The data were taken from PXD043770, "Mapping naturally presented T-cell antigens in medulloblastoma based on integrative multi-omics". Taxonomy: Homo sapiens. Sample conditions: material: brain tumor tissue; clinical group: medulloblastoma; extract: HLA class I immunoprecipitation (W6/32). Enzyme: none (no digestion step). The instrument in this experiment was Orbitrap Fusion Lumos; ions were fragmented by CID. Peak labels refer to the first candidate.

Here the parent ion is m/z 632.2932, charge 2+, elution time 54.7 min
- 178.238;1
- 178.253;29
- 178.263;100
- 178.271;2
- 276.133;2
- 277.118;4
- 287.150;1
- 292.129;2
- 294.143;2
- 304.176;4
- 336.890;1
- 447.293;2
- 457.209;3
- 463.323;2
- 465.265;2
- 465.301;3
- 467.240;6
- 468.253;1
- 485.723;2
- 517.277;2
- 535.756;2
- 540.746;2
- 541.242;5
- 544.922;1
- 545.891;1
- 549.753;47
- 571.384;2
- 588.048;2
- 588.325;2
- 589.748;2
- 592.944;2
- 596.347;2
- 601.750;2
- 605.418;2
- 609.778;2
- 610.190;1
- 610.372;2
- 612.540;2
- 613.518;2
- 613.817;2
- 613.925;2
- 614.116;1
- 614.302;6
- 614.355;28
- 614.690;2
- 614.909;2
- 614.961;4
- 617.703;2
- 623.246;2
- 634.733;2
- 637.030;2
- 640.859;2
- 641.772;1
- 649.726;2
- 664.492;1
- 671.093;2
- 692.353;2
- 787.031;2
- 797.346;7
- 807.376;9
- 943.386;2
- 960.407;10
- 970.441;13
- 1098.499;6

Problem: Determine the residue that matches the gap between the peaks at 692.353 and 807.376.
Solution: The gap comes to 115.023. The residue that fits is aspartate (D), residue mass 115.027.

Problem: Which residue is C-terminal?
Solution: F, that is, phenylalanine.

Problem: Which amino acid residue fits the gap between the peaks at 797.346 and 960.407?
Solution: Delta = 163.061; match: tyrosine (Y) (residue mass 163.063).

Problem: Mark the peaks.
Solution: b8++ at 549.75 | b7 at 970.44 | y7 at 960.41 | b6 at 807.38 | y6 at 797.35 | b8 at 1098.50 | b3 at 467.24 | b8-NH3++ at 541.24 | b2 at 304.18 | y2-NH3 at 277.12 | y3 at 457.21 | b7++ at 485.72 | b5 at 692.35 | b8-H2O++ at 540.75 | y7-NH3 at 943.39 | y2-H2O at 276.13 | y2 at 294.14 | b2-NH3 at 287.15

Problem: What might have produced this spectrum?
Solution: FRYPQDYQF (99%)

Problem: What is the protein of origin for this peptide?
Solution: Translocon-associated protein subunit alpha (SSR1, P43307), residues 124 to 132.

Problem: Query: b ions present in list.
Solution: b2, b3, b5, b6, b7 and b8.